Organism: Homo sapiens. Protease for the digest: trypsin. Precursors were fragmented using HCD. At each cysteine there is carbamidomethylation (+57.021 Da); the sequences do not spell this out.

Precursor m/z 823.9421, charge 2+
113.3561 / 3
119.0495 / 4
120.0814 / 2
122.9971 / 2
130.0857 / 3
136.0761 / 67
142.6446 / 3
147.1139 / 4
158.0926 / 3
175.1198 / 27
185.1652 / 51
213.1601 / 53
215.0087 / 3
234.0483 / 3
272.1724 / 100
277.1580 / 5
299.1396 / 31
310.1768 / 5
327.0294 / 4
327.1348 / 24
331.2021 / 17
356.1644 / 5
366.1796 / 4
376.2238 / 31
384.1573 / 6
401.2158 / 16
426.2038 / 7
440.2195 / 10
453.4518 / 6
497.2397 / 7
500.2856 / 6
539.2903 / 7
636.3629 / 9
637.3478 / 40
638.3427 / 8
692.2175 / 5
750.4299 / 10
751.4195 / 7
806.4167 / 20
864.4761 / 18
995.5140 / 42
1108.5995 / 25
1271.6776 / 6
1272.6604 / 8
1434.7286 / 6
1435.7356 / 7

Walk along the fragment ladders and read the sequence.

The precursor ion at m/z 823.9421 carries charge 2+, so its neutral mass is 1645.870 Da.

y series, C-terminal end first, starting from the mass of water plus a proton (19.018):
y1 175.1198: +156.1020 = R
y2 272.1724: +97.0526 = P
y3 401.2158: +129.0434 = maybe E
y4 500.2856: +99.0698 = V
y5 637.3478: +137.0622 = H
y6 750.4299: +113.0821 = L/I
y7 864.4761: +114.0462 = N
y8 995.5140: +131.0379 = M
y9 1108.5995: +113.0855 = L/I
y10 1271.6776: +163.0781 = Y
y11 1434.7286: +163.0510 = Y
MH+ exceeds the last y ion by 212.15, corresponding to a gap that could be L/I + V

b series from the N-terminal end, starting value H+ (1.007):
b2 213.1601: +212.1528 = a gap that could be L/I + V
b3 376.2238: +163.0637 = Y
b4 539.2903: +163.0665 = Y

Putting the steps together: (212.1528 Da)YYLMNLHV(129.0434 Da)PR. This is not a full sequence. Mass does not tell L from I, so L stands for either.

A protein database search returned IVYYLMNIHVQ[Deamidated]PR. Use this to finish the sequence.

Gap 212.1528 -> IV (212.152)
Gap 129.0434 -> Q[Deamidated] (129.043)
The peptide's calculated mass is 1645.865 Da.

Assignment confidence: near certain, 99%
Annotated peaks: 136.0761 (imm. Y) | 158.0926 (y1-NH3) | 175.1198 (y1) | 185.1652 (a2) | 213.1601 (b2) | 272.1724 (y2) | 277.1580 (internal YL) | 299.1396 (internal YY-CO) | 327.1348 (internal YY) | 366.1796 (internal HVQ[Deamidated]) | 376.2238 (b3) | 401.2158 (y3) | 426.2038 (internal VYY) | 440.2195 (internal YYL) | 500.2856 (y4) | 539.2903 (b4) | 637.3478 (y5) | 750.4299 (y6) | 864.4761 (y7) | 995.5140 (y8) | 1108.5995 (y9) | 1271.6776 (y10) | 1434.7286 (y11) | 1435.7356 (y11 isotope)